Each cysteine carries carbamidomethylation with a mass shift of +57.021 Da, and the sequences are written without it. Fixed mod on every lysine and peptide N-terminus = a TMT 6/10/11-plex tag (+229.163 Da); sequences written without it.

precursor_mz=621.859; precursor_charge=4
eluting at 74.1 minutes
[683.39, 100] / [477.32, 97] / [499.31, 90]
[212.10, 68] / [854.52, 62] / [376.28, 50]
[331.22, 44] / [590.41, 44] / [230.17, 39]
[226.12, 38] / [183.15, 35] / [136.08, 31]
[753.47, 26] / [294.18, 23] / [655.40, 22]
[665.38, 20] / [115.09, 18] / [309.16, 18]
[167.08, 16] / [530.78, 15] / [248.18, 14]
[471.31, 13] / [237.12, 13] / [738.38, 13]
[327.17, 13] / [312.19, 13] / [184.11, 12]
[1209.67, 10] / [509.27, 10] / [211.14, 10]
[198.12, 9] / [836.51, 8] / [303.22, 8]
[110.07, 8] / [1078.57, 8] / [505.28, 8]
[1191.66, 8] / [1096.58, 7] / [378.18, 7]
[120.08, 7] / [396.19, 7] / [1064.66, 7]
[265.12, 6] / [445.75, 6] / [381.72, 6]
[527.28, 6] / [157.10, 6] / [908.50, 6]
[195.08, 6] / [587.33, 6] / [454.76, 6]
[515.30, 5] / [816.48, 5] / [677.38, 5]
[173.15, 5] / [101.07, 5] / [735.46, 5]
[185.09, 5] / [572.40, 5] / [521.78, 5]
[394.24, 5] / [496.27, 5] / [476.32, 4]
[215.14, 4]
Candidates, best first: {"TPAPSPQTSLPNPITYLTK": 0.99}
Modifications: only the fixed ones
Calculated mass: 2483.4041 Da
Matched intensity: 85%
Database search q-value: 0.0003
Protein: NADH dehydrogenase [ubiquinone] 1 beta subcomplex subunit 10 (Ndufb10, Q9DCS9)
Protein positions: 17-35
Species: Mus musculus
Precursor neutral mass: 2483.407 Da
Explained peaks:
mz,ion
101.07,immonium Q
136.08,immonium Y
157.10,int(PS-CO)
167.08,int(PS-H2O)
183.15,int(LP-CO)
184.11,int(PN-CO)
185.09,int(PS)
198.12,int(PQ-CO)
211.14,int(LP)
212.10,int(PN)
215.14,int(IT)
226.12,int(PQ)
230.17,cleaved tag
237.12,int(TY-CO)
265.12,int(TY)
294.18,int(PIT-H2O)
303.22,a1+
309.16,int(PNP)
312.19,int(PIT)
327.17,int(PQT)
331.22,b1+
376.28,y1+
471.31,a3+
477.32,y2+
499.31,b3+
527.28,int(PQTSL)
572.40,y3-H2O+
590.41,y3+
655.40,a5+
665.38,b5-H2O+
683.39,b5+
735.46,y4-H2O+
753.47,y4+
836.51,y5-H2O+
854.52,y5+
908.50,b7+
1064.66,y7+
1078.57,b9-H2O+
1096.58,b9+
1191.66,b10-H2O+
1209.67,b10+

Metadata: The biological material was derived from Mus musculus. Protein digestion was performed with trypsin. Precursors were fragmented using HCD; instrument: Q Exactive.